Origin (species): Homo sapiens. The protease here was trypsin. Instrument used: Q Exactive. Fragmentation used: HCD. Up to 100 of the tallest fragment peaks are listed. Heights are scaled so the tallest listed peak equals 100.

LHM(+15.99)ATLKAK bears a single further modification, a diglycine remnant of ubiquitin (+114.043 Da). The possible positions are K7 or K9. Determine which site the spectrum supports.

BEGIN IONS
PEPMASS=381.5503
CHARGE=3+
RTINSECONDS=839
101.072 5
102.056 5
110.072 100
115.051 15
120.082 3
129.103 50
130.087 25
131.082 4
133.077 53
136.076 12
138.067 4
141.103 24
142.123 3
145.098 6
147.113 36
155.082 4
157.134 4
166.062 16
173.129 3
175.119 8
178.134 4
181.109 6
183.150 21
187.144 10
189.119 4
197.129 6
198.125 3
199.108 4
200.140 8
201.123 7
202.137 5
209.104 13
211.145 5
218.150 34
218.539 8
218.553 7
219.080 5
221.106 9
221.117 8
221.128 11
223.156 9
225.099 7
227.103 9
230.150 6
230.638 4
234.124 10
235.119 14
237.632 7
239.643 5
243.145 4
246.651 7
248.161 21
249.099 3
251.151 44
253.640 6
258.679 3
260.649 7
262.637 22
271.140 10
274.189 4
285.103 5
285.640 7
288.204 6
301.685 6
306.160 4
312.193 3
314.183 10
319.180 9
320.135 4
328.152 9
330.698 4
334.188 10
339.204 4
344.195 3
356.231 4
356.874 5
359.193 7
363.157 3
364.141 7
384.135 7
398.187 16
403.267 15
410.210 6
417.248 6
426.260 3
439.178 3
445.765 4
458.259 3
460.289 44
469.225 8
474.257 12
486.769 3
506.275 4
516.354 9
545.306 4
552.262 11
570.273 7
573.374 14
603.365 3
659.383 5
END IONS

Supporting ion data: y1 at 147.113 and y2 at 218.150. Fit: K7, not K9. site: K7 | peptide: LHM(+15.99)ATLK(+114.04)AK.

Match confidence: 0.99
Ions assigned:
Imm-H: 110.072
y1-18: 129.103
y1-17: 130.087
y1: 147.113
y2-18: 200.140
y2-17: 201.123
y2: 218.150
a2: 223.156
b4^2: 235.119
b2: 251.151
b5^2: 285.640
b3-64: 334.188
b3: 398.187
y3: 460.289
b4: 469.225
y8-18^2: 506.275
b5-18: 552.262
b5: 570.273
y4: 573.374